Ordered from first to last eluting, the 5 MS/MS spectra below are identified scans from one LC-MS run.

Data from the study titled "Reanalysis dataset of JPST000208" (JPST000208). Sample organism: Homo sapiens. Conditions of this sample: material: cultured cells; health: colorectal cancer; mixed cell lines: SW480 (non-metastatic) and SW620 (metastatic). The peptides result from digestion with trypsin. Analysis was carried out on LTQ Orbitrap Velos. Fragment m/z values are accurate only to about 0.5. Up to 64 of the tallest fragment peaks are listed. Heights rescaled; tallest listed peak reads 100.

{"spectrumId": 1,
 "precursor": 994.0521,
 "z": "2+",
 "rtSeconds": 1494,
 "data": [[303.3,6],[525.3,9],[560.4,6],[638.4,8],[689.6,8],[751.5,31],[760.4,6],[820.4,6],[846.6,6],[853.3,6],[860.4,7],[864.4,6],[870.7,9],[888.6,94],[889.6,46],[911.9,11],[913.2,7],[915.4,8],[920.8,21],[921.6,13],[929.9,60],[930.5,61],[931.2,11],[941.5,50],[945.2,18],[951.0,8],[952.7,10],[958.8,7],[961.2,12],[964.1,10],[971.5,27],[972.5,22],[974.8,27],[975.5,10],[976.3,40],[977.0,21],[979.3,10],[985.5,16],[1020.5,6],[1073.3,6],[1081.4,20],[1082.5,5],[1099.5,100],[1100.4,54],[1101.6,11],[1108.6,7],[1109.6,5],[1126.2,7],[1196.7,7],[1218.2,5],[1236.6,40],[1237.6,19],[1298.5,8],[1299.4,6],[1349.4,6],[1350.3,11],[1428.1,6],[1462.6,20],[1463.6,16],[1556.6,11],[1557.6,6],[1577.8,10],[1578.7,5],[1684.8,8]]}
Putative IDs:
1. PLAKDLLHPSPEEEKRK, confident, 99%
Calculated monoisotopic mass: 1986.0898 Da; Mass error: -0.1 ppm; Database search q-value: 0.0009; From protein: Small ribosomal subunit protein eS27 (RPS27, P42677); Location: 2-18
Fragment annotation: 303.3 y2, 525.3 b5, 560.4 y4, 638.4 b6, 751.5 b7, 853.3 y14^2, 888.6 b8, 889.6 b8 13C, 915.4 y7, 1081.4 y9-H2O, 1099.5 y9, 1100.4 y9 13C, 1236.6 y10, 1237.6 y10 13C, 1462.6 y12, 1463.6 y12 13C, 1556.6 b14, 1557.6 b14 13C, 1577.8 y13, 1578.7 y13 13C, 1684.8 b15

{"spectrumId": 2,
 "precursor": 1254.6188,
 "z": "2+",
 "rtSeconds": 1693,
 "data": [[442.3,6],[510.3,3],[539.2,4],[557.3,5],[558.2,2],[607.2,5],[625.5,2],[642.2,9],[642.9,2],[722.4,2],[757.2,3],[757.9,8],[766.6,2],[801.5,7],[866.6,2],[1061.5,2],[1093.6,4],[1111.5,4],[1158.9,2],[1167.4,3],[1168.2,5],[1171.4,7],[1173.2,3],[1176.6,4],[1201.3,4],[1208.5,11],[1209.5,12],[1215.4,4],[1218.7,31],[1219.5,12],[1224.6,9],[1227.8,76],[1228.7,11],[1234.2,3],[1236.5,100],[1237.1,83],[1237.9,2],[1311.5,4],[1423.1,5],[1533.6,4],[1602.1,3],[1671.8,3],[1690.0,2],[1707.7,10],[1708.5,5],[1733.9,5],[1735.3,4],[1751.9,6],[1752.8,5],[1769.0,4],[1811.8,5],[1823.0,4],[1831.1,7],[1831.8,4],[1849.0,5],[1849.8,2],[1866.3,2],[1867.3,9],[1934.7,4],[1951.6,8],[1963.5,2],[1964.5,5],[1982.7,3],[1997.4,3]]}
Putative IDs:
1. RLGDDEDREPSLRPDDDRVPR, probable, 90%
Calculated monoisotopic mass: 2507.2113 Da; Mass error: +4.7 ppm; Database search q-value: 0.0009; From protein: Eukaryotic translation initiation factor 3 subunit A (EIF3A, Q14152); Location: 939-959
Fragment annotation: 442.3 b4, 539.2 b5-H2O, 557.3 b5, 558.2 b5 13C, 625.5 y5-NH3, 642.2 y5, 801.5 b7, 1690.0 y14-H2O, 1707.7 y14, 1708.5 y14 13C, 1733.9 b15-H2O, 1751.9 b15, 1752.8 b15 13C, 1823.0 y15, 1849.0 b16-H2O

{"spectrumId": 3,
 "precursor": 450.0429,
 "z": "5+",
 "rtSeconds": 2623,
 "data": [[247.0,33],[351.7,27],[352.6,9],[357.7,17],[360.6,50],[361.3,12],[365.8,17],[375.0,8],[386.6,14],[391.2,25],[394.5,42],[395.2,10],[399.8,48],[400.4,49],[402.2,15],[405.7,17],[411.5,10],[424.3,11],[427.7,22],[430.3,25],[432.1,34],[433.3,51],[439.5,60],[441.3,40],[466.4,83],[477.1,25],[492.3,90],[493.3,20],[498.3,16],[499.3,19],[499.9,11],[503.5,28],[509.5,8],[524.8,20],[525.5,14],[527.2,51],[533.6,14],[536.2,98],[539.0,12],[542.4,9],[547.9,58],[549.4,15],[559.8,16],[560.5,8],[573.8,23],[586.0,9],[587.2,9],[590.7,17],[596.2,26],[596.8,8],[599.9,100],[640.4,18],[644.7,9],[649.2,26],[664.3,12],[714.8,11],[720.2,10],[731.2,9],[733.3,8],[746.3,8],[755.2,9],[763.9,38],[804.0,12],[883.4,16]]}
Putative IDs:
1. KRGHVFEESQVAGTPMFVVK, probable, 90%
Calculated monoisotopic mass: 2245.1678 Da; Mass error: +4.6 ppm; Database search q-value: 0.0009; From protein: Elongation factor 2 (EEF2, P13639); Location: 766-785
Fragment annotation: 400.4 b10^3, 411.5 y7^2, 433.3 b11^3, 492.3 y4, 493.3 y4 13C, 524.8 y10^2, 560.5 b5-H2O, 599.9 b10^2, 720.2 y6, 763.9 b14^2

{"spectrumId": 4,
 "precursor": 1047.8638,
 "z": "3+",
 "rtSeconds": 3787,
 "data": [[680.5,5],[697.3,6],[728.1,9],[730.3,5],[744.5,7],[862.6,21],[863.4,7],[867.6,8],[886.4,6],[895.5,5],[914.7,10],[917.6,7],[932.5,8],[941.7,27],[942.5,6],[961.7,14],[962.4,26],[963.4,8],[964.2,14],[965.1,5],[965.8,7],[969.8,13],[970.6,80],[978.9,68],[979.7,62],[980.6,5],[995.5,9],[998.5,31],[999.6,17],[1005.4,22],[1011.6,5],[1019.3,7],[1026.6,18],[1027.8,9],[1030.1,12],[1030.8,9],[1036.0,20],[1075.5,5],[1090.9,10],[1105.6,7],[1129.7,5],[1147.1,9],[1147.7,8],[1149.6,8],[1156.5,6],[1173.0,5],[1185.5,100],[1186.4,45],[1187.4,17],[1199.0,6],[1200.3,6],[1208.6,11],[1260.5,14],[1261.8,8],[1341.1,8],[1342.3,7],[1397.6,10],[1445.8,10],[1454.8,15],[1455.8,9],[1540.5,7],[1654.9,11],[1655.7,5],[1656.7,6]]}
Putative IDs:
1. SRGFGFVTFADPASVDKVLGQPHHELDSK, probable, 90%
Calculated monoisotopic mass: 3140.5679 Da; Mass error: +0.5 ppm; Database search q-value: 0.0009; From protein: RNA-binding protein Musashi homolog 2 (MSI2, Q96DH6); Location: 61-89
Fragment annotation: 680.5 y12^2, 728.1 y6, 744.5 y13^2, 941.7 b18^2, 962.4 y8, 963.4 y8 13C, 978.9 y18^2, 998.5 b19^2, 1026.6 b20^2, 1090.9 b21^2, 1147.7 y10, 1185.5 b11, 1186.4 b11 13C, 1260.5 y11, 1397.6 b26^2, 1445.8 b27-H2O^2, 1454.8 b27^2, 1654.9 b16

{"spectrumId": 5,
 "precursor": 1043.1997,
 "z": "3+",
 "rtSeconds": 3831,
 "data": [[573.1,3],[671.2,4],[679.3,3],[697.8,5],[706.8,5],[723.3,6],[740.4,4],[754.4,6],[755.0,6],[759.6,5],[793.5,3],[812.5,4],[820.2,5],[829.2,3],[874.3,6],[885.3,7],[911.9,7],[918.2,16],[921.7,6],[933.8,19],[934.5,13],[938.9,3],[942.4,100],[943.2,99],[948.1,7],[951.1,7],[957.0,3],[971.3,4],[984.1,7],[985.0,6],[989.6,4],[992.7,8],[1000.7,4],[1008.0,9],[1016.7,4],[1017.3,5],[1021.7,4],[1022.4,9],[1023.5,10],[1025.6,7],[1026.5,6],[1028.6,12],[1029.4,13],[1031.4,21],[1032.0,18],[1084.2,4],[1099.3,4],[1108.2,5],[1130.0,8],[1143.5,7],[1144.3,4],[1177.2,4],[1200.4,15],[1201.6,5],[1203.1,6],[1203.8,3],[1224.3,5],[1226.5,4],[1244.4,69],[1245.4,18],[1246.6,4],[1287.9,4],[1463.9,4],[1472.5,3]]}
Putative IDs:
1. NFDRENVRIPGMLIIDTPGHESFSNLR, probable, 90%
Calculated monoisotopic mass: 3126.5669 Da; Mass error: +3.3 ppm; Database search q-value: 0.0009; From protein: Eukaryotic translation initiation factor 5B (EIF5B, O60841); Location: 687-713
Fragment annotation: 723.3 y6, 793.5 y14^2, 918.2 y24^3, 933.8 b16-H2O^2 or b16-NH3^2, 942.4 b16^2, 1028.6 y9-H2O, 1029.4 y9-NH3, 1031.4 b8, 1143.5 y10, 1144.3 y10 13C, 1203.1 b21^2, 1226.5 y11-H2O, 1244.4 y11, 1245.4 y11 13C